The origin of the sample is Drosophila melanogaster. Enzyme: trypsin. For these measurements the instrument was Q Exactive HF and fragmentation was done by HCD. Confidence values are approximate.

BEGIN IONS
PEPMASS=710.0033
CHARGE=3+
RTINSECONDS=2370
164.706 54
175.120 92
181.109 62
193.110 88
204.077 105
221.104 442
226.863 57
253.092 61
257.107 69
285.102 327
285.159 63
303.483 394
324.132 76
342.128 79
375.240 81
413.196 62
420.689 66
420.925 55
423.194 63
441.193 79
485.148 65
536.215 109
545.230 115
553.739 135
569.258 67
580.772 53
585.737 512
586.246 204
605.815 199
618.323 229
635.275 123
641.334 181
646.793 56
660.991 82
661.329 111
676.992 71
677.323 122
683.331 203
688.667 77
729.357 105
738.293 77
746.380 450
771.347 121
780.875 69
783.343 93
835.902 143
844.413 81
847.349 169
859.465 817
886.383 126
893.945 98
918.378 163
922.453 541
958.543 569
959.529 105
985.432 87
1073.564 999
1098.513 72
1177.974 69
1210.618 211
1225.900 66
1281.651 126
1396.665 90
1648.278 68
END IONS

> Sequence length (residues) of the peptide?
Its length is 18 residues.

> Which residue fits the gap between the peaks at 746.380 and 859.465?
They sit 113.085 apart, and that matches leucine or isoleucine (L/I) (residue mass 113.084).

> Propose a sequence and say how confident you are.
M[Oxidation]HGVQYDAHDVLQNESLR
Conf.: 0.99

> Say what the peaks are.
y9 at 1073.564, y7 at 859.465, y8 at 958.543, y16 2+ at 922.453, b10 2+ at 585.737, y6 at 746.380, b4 2+ at 221.104, b2 at 285.102, y5 at 618.323, y10 at 1210.618, y10 2+ at 605.815, y11 2+ at 641.334, b7 at 847.349, b8 at 918.378, y14-NH3 2+ at 835.902, y11 at 1281.651, b11 2+ at 635.275, y17 3+ M+1 at 661.329, y6-NH3 at 729.357, y15 2+ at 893.945, b7-CH4SO at 783.343, y1 at 175.120, y12 at 1396.665, y17 3+ at 660.991, y14 2+ at 844.413, y3 at 375.240, b4 at 441.193, b3 at 342.128, parent-CH4SO 3+ at 688.667, internal DAH at 324.132, a2 at 257.107, b5 at 569.258, internal GVQ at 285.159, a4 at 413.196, internal HD at 253.092